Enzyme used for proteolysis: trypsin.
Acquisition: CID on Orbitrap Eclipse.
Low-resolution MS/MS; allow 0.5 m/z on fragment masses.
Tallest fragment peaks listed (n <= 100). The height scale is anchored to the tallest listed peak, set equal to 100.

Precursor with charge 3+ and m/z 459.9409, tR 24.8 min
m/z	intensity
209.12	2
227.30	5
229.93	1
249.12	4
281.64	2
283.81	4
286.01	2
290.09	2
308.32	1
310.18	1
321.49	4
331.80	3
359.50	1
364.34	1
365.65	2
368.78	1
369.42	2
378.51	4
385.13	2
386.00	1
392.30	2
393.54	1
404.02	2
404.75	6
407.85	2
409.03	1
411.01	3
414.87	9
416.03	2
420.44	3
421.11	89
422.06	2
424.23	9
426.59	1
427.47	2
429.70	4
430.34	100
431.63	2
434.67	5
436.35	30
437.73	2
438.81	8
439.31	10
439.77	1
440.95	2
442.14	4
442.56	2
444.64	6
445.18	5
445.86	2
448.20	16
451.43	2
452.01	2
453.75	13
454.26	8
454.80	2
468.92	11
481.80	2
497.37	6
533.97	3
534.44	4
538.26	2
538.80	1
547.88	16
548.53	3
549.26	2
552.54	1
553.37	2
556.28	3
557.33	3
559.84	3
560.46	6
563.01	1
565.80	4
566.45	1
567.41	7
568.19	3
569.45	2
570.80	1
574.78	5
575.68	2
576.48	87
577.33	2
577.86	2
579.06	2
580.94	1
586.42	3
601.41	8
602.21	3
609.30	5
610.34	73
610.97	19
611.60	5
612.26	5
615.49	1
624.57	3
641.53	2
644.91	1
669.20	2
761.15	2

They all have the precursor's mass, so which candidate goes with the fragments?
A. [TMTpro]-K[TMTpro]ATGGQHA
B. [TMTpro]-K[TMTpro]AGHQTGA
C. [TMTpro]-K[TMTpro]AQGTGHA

[TMTpro]-K[TMTpro]AQGTGHA (C).

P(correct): 0.99
Explained peaks:
430.34  b7+++
442.14  y5
454.26  precursor-H2O+++
468.92  b3++
547.88  b5++
576.48  b6++